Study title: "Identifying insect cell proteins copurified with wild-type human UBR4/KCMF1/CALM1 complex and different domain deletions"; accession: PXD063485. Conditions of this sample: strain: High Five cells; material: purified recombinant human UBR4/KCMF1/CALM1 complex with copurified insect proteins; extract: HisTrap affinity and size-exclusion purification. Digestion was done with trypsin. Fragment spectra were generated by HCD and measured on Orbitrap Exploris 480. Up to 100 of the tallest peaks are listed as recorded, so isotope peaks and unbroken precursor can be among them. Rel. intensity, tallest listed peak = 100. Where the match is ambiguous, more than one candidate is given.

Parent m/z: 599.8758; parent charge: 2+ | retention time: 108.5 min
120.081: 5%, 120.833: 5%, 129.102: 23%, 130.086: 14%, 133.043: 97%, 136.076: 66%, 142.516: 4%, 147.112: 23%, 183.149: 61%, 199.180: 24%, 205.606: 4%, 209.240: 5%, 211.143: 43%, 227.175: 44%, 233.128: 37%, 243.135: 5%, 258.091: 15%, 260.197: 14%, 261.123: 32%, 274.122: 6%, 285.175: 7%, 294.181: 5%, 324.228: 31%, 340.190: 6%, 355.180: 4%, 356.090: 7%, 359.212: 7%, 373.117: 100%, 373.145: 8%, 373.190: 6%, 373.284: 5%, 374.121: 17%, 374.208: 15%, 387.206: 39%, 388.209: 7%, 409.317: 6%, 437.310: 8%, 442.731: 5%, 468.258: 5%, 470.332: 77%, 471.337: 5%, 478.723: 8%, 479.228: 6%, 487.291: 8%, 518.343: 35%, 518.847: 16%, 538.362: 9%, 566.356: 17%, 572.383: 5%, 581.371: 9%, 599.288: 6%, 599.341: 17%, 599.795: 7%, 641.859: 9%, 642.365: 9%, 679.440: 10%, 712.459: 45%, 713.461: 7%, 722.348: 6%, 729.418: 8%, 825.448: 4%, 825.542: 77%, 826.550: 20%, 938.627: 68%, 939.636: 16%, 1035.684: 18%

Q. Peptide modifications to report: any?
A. Nope.

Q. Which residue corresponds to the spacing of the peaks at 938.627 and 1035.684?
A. With a residue mass of 97.053, proline (P) matches the gap of 97.057.

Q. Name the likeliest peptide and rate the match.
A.
1. YPLLLEPLLK	very high, 99%

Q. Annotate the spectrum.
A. 147.112 y(1), 260.197 y(2), 373.284 y(3), 470.332 y(4), 712.459 y(6), 825.542 y(7), 938.627 y(8), 1035.684 y(9), 518.343 y(9)²⁺, 261.123 b(2), 374.208 b(3), 487.291 b(4), 729.418 b(6), 129.102 y(1)-H2O, 130.086 y(1)-NH3, 233.128 a(2), 183.149 int PL-CO, 199.180 int LL-CO, 211.143 int PL, 227.175 int LL, 243.135 int LE, 324.228 int PLL, 437.310 int PLLL, 566.356 int PLLLE, 136.076 immonium Y, 471.337 y(4) isotope, 518.847 y(9)²⁺ isotope, 713.461 y(6) isotope, 826.550 y(7) isotope, 939.636 y(8) isotope

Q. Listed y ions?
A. y1, y2, y3, y4, y6, y7, y8 and y9.

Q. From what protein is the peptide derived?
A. Rho guanine nucleotide exchange factor 28 (LOC113495890, A0A7E5VQY6), residues 647 to 656.